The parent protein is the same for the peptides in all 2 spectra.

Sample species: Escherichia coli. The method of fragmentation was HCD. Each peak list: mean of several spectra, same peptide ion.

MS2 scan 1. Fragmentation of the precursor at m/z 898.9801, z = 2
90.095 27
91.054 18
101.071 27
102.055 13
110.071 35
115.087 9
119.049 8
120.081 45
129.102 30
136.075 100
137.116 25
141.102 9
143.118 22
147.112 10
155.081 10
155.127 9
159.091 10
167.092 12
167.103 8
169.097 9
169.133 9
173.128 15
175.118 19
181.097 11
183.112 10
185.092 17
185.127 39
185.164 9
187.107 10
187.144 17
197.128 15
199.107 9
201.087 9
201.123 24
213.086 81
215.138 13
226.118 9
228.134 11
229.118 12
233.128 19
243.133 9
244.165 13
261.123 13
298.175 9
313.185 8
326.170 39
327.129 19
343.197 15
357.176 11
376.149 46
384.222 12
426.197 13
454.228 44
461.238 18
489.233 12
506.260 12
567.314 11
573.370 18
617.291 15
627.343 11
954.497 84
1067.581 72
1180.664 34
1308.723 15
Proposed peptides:
- YPDLQIIGGNVATAAGAR(+10) - confident, 99%
Fragment ions: {"y1": 185.127, "y3": 313.185, "y4": 384.222, "y7": 627.343, "y11": 954.497, "y12": 1067.581, "y13": 1180.664, "y14": 1308.723, "b2": 261.123, "b3": 376.149, "b4": 489.233, "b5": 617.291, "a2": 233.128, "a4": 461.238, "internal IGG": 228.134, "internal PDL": 326.170, "internal VATA": 343.197, "internal DLQ": 357.176, "internal PDLQ": 454.228, "internal PDLQI": 567.314, "imm(Q)": 101.071, "imm(Y)": 136.075}

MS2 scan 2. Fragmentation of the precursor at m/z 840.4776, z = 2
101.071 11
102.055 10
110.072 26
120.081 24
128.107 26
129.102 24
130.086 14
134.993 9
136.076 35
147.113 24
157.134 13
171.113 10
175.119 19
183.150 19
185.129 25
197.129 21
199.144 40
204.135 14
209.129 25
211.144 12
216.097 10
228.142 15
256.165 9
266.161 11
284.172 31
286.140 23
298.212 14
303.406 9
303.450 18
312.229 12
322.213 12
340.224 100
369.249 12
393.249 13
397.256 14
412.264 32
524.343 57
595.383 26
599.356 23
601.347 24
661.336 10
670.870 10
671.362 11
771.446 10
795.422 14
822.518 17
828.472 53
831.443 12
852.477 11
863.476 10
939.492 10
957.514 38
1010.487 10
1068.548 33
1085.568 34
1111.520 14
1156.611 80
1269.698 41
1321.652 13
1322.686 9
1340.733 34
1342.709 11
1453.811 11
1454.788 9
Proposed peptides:
- (ac)-LAIALAQEGGIGFIHK - confident, 99%
Fragment ions: {"y1": 147.113, "y2": 284.172, "y3": 397.256, "y5": 601.347, "y7": 771.446, "y8": 828.472, "y9": 957.514, "y10": 1085.568, "y11": 1156.611, "y12": 1269.698, "y13": 1340.733, "y13(2+)": 670.870, "y14": 1453.811, "b3": 340.224, "b5": 524.343, "b6": 595.383, "b8": 852.477, "y1-H2O": 129.102, "y1-NH3": 130.086, "y2-H2O": 266.161, "y10-NH3": 1068.548, "b2-H2O": 209.129, "b3-H2O": 322.213, "b4-H2O": 393.249, "a1": 128.107, "a2": 199.144, "a3": 312.229, "internal AI-CO": 157.134, "internal GI": 171.113, "internal AI": 185.129, "internal AIA": 256.165, "internal IAL": 298.212, "internal AIAL": 369.249, "imm(Q)": 101.071, "imm(E)": 102.055, "imm(H)": 110.072, "imm(F)": 120.081, "y13(2+) M+1": 671.362}

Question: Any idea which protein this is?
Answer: Inosine-5'-monophosphate dehydrogenase (guaB, P0ADG7).

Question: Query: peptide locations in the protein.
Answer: LAIALAQEGGIGFIHK (57-72), YPDLQIIGGNVATAAGAR (268-285).

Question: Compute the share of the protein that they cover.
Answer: They cover 7% of the protein, 34 of its 488 residues.